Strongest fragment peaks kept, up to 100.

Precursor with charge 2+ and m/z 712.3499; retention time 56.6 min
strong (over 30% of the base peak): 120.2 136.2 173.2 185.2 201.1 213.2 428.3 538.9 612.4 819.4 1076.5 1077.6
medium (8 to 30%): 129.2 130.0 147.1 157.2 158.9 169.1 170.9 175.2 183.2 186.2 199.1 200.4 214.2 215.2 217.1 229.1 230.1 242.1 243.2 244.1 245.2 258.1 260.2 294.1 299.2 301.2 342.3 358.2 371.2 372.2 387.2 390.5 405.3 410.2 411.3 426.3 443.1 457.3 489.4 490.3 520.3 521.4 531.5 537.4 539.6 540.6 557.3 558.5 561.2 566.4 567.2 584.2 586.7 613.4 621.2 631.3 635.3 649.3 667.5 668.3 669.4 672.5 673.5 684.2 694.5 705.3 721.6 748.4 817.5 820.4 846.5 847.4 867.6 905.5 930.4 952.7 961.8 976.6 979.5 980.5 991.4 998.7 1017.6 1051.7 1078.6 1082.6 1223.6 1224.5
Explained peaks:
ion	m/z
y1	147.1
y2	260.2
y4	428.3
y5	557.3
y6	672.5
y7	819.4
y8	979.5
y8^2	490.3
y9	1076.5
y9^2	538.9
y10	1223.6
y10^2	612.4
b2	201.1
y2-NH3	243.2
b2-H2O	183.2
a2	173.2
y4-H2O or y7^2	410.2
imm(F)	120.2
y7 iso1	820.4
y9 iso1	1077.6
y10 iso1	1224.5
Possible identities:
  TVFPC(cam)FDEPALK (99%)
Calculated monoisotopic mass: 1422.6853 Da
Precursor error: -0.1 ppm
Explained intensity: 41%
Bonds covered: 9 of 11
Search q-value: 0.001
Measured neutral mass: 1422.685 Da

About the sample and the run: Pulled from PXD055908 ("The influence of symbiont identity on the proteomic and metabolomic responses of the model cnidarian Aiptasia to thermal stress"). Sample species: Exaiptasia diaphana. The sample: material: host tissue fraction (symbionts removed). Digestion enzyme: trypsin. MS instrument: Orbitrap Fusion Lumos | fragmentation: HCD. Fragment tolerance: 0.5 m/z.